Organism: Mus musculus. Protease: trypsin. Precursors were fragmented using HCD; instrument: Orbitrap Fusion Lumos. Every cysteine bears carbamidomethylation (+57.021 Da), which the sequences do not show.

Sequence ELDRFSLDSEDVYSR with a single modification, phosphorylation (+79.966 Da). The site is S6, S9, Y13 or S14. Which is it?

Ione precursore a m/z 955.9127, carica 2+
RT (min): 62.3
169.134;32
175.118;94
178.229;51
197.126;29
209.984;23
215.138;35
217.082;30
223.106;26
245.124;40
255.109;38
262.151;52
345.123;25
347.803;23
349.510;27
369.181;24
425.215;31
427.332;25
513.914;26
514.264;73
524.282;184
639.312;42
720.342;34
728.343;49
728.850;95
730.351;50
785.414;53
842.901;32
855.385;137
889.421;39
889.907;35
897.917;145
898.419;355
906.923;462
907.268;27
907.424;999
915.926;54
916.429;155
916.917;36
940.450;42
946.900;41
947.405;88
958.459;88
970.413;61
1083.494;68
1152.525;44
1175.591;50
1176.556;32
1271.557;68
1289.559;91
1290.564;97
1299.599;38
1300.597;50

S6 bears the modification, and the peptide is ELDRFS(+79.97)LDSEDVYSR. Placement on S6 fits y7 at 855.385, y8 at 970.413 and y9 at 1083.494; placement on S9 does not. Ion evidence (y4 at 524.282, y7 at 855.385 and y9 at 1083.494) fits S6, not Y13. Fits S6, not S14: y4 at 524.282, y7 at 855.385 and y9 at 1083.494.

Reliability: confident
Peak labels: {"prec-H3PO4²⁺ iso1": 907.42, "prec-H3PO4²⁺": 906.92, "y4": 524.28, "y7": 855.39, "b11-H3PO4 iso1": 1290.56, "y1": 175.12, "b11-H3PO4": 1289.56, "prec-NH3²⁺": 947.41, "b8-H3PO4": 958.46, "b4": 514.26, "y9": 1083.49, "y8": 970.41, "y2": 262.15, "b6-H3PO4": 730.35, "y11-H3PO4 iso1": 1300.60, "y12-H3PO4²⁺": 728.34, "y10-H3PO4": 1152.53, "y5": 639.31, "prec-H2O²⁺": 946.90, "y2-NH3": 245.12, "y11-H3PO4": 1299.60, "a2": 215.14, "y3": 425.22}